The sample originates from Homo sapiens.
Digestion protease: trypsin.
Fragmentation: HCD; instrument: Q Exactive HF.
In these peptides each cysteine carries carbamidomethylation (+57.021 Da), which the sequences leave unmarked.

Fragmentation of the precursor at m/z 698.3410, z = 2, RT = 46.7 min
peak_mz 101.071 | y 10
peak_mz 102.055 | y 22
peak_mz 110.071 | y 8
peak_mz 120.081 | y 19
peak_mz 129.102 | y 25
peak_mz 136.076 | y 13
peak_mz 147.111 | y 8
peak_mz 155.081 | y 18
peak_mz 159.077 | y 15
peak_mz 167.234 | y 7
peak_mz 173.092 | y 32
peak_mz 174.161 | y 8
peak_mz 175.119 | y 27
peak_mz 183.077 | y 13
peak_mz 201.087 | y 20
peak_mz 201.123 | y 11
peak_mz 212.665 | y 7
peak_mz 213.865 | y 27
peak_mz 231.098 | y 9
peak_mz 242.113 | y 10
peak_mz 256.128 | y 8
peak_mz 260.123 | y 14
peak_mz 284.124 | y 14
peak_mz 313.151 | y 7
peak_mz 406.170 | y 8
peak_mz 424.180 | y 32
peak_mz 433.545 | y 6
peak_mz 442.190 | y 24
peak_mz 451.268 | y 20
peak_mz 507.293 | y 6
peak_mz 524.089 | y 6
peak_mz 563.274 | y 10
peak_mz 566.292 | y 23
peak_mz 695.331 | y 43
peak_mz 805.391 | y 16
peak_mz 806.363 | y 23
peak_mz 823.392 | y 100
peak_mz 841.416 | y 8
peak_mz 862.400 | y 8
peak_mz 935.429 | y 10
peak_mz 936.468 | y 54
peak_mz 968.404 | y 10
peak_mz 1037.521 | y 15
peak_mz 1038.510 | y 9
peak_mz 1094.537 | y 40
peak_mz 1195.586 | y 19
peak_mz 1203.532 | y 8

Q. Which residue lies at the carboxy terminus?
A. The residue is arginine (R).

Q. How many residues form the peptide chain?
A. A total of 12 residues.

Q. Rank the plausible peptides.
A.
#1 EATGTIQEDYLR (near certain, 99%)

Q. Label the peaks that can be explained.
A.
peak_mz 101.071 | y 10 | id imm(Q)
peak_mz 102.055 | y 22 | id a1
peak_mz 110.071 | y 8 | id none
peak_mz 120.081 | y 19 | id none
peak_mz 129.102 | y 25 | id none
peak_mz 136.076 | y 13 | id imm(Y)
peak_mz 147.111 | y 8 | id none
peak_mz 155.081 | y 18 | id none
peak_mz 159.077 | y 15 | id int(TG)
peak_mz 167.234 | y 7 | id none
peak_mz 173.092 | y 32 | id a2
peak_mz 174.161 | y 8 | id none
peak_mz 175.119 | y 27 | id y1
peak_mz 183.077 | y 13 | id b2-H2O
peak_mz 201.087 | y 20 | id b2
peak_mz 201.123 | y 11 | id none
peak_mz 212.665 | y 7 | id none
peak_mz 213.865 | y 27 | id none
peak_mz 231.098 | y 9 | id none
peak_mz 242.113 | y 10 | id int(TGT-H2O)
peak_mz 256.128 | y 8 | id none
peak_mz 260.123 | y 14 | id int(TGT)
peak_mz 284.124 | y 14 | id b3-H2O
peak_mz 313.151 | y 7 | id none
peak_mz 406.170 | y 8 | id none
peak_mz 424.180 | y 32 | id none
peak_mz 433.545 | y 6 | id none
peak_mz 442.190 | y 24 | id b5-H2O
peak_mz 451.268 | y 20 | id y3
peak_mz 507.293 | y 6 | id none
peak_mz 524.089 | y 6 | id none
peak_mz 563.274 | y 10 | id none
peak_mz 566.292 | y 23 | id y4
peak_mz 695.331 | y 43 | id y5
peak_mz 805.391 | y 16 | id y6-H2O
peak_mz 806.363 | y 23 | id y6-NH3
peak_mz 823.392 | y 100 | id y6
peak_mz 841.416 | y 8 | id none
peak_mz 862.400 | y 8 | id none
peak_mz 935.429 | y 10 | id none
peak_mz 936.468 | y 54 | id y7
peak_mz 968.404 | y 10 | id none
peak_mz 1037.521 | y 15 | id y8
peak_mz 1038.510 | y 9 | id none
peak_mz 1094.537 | y 40 | id y9
peak_mz 1195.586 | y 19 | id y10
peak_mz 1203.532 | y 8 | id b11-H2O

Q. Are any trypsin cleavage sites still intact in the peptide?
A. No missed cleavages.